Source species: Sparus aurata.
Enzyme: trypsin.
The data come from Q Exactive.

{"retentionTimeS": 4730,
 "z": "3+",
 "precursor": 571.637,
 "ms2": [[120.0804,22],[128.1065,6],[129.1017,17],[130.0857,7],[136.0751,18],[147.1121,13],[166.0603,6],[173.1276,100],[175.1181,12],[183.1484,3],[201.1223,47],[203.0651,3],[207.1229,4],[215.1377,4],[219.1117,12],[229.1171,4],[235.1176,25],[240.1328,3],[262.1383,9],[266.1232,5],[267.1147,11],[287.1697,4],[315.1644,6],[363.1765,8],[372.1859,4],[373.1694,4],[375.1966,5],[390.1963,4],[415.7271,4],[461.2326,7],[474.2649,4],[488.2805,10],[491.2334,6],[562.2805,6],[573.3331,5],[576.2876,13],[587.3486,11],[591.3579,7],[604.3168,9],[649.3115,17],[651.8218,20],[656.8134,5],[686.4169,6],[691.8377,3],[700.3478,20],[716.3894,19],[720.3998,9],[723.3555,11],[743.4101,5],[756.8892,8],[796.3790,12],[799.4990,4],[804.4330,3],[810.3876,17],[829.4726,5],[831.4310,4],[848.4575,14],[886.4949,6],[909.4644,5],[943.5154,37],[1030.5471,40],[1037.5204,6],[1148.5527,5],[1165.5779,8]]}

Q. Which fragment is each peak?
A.
173.1276	a2
201.1223	b2
235.1176	internal-PH
120.0804	Imm-F
651.8218	y11^2
700.3478	y12^2
649.3115	y6
129.1017	y1-H2O
147.1121	y1
796.3790	y7
262.1383	y2
604.3168	internal-PHQQL
1165.5779	y10
756.8892	y13^2
363.1765	internal-PHQ
130.0857	y1-NH3
461.2326	y4
1037.5204	y9
491.2334	internal-PHQQ
562.2805	y5
909.4644	y8
266.1232	internal-HQ
1148.5527	y10-NH3
390.1963	y3
373.1694	y3-NH3
207.1229	internal-PH-CO
372.1859	y3-H2O
691.8377	y12-NH3^2
804.4330	b7

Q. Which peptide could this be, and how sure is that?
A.
#1 SIIPHQQLFSTAQDK: 99%